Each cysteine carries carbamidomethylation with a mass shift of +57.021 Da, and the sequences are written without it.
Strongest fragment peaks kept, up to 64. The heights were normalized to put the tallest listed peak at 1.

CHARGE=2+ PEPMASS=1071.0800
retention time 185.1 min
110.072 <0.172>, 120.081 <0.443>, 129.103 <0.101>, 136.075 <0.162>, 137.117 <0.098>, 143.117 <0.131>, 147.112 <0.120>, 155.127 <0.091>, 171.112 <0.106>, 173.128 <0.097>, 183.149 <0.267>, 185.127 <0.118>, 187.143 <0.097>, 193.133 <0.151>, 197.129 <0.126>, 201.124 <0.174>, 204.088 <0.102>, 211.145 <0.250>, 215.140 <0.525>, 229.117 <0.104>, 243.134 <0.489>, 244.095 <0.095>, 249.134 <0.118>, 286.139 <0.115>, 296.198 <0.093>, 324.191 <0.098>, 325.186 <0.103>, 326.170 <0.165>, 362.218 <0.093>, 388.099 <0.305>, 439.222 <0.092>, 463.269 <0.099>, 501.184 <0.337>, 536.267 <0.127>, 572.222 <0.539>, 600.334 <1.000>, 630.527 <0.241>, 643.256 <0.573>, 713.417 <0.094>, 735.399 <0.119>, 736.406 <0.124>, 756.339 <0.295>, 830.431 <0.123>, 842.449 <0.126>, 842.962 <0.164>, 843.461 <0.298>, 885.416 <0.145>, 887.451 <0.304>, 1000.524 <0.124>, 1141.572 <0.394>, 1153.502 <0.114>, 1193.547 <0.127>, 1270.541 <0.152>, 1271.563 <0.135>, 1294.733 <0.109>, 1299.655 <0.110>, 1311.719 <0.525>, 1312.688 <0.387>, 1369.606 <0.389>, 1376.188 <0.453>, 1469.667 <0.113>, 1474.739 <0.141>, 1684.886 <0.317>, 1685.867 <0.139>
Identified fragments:
- y(1) +K, 147.112
- y(5), 600.334
- y(6) +I, 713.417
- y(7) +E, 842.449
- y(12), 1311.719
- y(15) +PLY, 1684.886
- y(15)^2, 842.962
- b(2) +EI, 243.134
- b(7), 830.431
- b(8) +G, 887.451
- b(9) +I, 1000.524
- y(1)-H2O, 129.103
- b(3)-H2O, 324.191
- b(4)-H2O, 439.222
- b(5)-H2O, 536.267
- a(2), 215.140
- internal-IPN, 325.186
- internal-DPL, 326.170
- imm Y, 136.075
- y(15)^2+i, 843.461
Possible identities:
1. EIVDPLYGIAEVEIPNIQ[Deamidated]K - 0.65
2. EIVDPLYGIAEVEIPN[Deamidated]IQK - 0.35
Positional isomers that this scan does not fully resolve.
Taxon: Homo sapiens | Measured neutral mass: 2140.145 Da

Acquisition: The analysed material came from Homo sapiens. The sample: material: formalin-fixed paraffin-embedded tumor tissue; clinical group: diffuse large B-cell lymphoma; mixed: patient tumor and super-SILAC cell line standard; extract: tryptic peptides, strong anion exchange fractionation. Proteolysis was carried out with trypsin. Fragmentation by HCD.